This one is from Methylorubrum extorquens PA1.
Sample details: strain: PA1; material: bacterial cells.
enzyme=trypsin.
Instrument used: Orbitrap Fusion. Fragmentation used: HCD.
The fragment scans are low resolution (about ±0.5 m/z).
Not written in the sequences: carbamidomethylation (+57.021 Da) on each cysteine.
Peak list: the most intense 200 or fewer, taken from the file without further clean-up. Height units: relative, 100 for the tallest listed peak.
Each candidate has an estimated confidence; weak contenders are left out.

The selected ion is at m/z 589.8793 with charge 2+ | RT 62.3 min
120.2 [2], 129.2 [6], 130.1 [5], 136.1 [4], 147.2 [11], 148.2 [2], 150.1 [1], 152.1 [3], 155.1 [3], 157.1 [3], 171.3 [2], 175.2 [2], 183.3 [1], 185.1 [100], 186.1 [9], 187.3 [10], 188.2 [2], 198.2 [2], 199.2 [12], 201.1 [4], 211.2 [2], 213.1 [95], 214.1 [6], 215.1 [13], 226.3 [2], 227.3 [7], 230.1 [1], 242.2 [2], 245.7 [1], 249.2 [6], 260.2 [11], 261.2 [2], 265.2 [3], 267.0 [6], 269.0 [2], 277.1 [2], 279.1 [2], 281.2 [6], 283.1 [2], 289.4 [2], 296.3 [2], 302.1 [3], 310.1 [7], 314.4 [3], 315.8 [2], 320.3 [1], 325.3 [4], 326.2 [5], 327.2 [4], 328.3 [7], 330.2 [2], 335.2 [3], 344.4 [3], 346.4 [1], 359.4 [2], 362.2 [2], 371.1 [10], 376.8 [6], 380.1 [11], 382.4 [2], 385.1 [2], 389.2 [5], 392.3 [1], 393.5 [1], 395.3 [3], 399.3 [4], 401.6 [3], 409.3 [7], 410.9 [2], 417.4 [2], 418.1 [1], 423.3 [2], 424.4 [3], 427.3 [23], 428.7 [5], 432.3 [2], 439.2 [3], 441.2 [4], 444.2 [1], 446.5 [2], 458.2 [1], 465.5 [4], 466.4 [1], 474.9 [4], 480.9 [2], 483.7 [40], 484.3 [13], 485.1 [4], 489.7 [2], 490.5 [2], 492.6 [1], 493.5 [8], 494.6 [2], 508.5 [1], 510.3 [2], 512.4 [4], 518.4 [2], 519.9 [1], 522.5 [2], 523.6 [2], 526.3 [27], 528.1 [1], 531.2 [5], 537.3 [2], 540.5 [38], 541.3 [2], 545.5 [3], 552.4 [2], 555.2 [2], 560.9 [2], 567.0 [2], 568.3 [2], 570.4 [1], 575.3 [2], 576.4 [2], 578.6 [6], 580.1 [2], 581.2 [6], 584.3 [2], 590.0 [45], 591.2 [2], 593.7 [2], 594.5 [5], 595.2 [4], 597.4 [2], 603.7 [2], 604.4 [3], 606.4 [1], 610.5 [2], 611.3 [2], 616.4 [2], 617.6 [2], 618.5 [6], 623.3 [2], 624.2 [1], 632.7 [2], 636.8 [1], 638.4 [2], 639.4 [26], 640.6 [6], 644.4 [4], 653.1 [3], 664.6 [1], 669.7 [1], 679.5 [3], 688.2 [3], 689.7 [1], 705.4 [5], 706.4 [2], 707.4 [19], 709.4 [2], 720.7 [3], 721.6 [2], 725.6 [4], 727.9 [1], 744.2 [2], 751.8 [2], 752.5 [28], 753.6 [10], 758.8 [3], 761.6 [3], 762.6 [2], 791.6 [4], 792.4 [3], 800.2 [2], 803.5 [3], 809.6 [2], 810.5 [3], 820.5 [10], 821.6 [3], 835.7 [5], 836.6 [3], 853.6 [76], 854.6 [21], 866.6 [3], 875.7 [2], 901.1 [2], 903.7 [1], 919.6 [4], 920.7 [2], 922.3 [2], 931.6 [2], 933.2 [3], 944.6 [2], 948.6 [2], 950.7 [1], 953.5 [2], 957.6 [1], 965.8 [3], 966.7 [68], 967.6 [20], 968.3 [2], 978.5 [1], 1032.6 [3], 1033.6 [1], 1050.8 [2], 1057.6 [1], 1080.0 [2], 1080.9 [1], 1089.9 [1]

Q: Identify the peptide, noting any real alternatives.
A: VLITLLHELK
Estimated confidence: almost certain, 99%

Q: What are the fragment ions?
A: 185.1 is a2 | 213.1 is b2 | 853.6 is y7 | 966.7 is y8 | 483.7 is y8 2+ | 540.5 is b5 or y9 2+ | 752.5 is y6 | 526.3 is y4 | 639.4 is y5 | 427.3 is b4 | 854.6 is y7 iso1 | 967.6 is y8 iso1 | 147.2 is y1 | 260.2 is y2 | 753.6 is y6 iso1 | 409.3 is b4-H2O | 640.6 is y5 iso1 | 389.2 is y3 | 326.2 is b3 | 919.6 is b8 | 1032.6 is b9 | 920.7 is b8 iso1 | 948.6 is y8-H2O | 1033.6 is b9 iso1

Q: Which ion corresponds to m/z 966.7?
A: mz=966.7; ion=y8; description=the last 8 residues (ITLLHELK), charge 1+

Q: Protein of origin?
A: Beta-ketothiolase (KEC54_19050, A0AAX3WAP5), residues 359 to 368; number of other genes with the same peptide: 1.